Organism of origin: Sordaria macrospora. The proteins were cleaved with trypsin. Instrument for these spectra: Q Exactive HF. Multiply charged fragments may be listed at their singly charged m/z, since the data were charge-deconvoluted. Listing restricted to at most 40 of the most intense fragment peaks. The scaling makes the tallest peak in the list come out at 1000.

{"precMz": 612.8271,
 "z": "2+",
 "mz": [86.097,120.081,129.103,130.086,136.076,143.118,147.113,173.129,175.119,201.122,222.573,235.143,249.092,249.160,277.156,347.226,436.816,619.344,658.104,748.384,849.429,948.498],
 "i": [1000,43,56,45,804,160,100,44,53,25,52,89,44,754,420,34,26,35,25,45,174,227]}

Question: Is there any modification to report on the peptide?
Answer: No modification to report.

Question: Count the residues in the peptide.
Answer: 11 residues in total.

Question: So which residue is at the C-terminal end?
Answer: Lysine [K].

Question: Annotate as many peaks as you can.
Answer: [(147.113, "y1+"), (347.226, "y3+"), (619.344, "y6+"), (748.384, "y7+"), (849.429, "y8+"), (948.498, "y9+"), (277.156, "b2+"), (129.103, "y1-H2O+"), (130.086, "y1-NH3+"), (249.160, "a2+"), (173.129, "int. VT-CO"), (201.122, "int. VT"), (86.097, "imm L/I"), (136.076, "imm Y")]

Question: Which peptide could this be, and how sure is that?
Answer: IYVTENGTSLK - 99%

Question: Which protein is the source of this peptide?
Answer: beta-glucosidase (SMACR_02293, A0A8S8ZHS7), residues 373 to 383.

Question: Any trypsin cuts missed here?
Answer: No missed sites.